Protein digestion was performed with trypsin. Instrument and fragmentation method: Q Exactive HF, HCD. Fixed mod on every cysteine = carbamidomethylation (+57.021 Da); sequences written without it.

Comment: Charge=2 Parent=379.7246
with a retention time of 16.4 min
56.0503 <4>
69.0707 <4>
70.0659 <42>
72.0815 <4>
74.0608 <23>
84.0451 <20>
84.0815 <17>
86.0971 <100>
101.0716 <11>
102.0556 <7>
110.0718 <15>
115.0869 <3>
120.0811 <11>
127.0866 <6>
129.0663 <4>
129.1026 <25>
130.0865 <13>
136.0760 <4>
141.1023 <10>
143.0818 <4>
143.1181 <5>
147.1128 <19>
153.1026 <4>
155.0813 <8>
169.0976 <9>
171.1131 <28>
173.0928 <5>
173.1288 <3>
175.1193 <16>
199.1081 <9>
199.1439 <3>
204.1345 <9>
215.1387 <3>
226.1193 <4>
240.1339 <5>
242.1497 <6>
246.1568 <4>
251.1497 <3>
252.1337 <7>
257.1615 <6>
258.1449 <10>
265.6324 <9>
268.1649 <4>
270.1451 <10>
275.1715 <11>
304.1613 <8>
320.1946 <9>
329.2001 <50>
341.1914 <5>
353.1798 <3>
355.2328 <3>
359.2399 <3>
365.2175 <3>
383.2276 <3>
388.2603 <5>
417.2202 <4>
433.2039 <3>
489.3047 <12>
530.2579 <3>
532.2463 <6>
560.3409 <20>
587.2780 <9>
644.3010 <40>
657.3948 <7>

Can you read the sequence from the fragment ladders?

The 2+ precursor at m/z 379.7246 corresponds to a neutral mass of 757.435 Da.

y ladder (C-terminus first), start = water + proton (19.018):
y1 147.1128: +128.0950 = K
y2 275.1715: +128.0587 = Q
y3 388.2603: +113.0888 = L/I
y4 489.3047: +101.0444 = T
y5 560.3409: +71.0362 = A
y6 657.3948: +97.0539 = P
Whole peptide (MH+) minus the last y ion: 101.05 = T

The b ions, taken from the N-terminus, build up from a proton (1.007):
b2 199.1081: +198.1008 = maybe P + T; order not shown
b3 270.1451: +71.0370 = A

Match: TPATIQK, calculated mass 757.433 Da. Note that the steps do not separate L from I.

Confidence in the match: 99%
Marked peaks: 70.0659 [P immonium], 74.0608 [a1], 84.0451 [Q-NH3 immonium], 84.0815 [K-NH3 immonium], 86.0971 [L/I immonium], 101.0716 [Q immonium], 129.1026 [y1-H2O], 130.0865 [y1-NH3], 141.1023 [internal PA-CO], 147.1128 [y1], 155.0813 [internal AT-H2O], 169.0976 [internal PA], 171.1131 [a2], 173.0928 [internal AT], 199.1081 [b2], 215.1387 [internal TI], 242.1497 [a3], 252.1337 [b3-H2O], 257.1615 [y2-H2O], 258.1449 [y2-NH3], 270.1451 [b3], 275.1715 [y2], 320.1946 [y6-H2O++], 329.2001 [y6++], 353.1798 [b4-H2O], 383.2276 [internal PATI], 388.2603 [y3], 489.3047 [y4], 560.3409 [y5], 657.3948 [y6]
Likely interfering peptide: IGGPEER, 2+, precursor 379.20. Ions: 175.1193 [y1], 304.1613 [y2], 433.2039 [y3], 530.2579 [y4], 587.2780 [y5], 644.3010 [y6]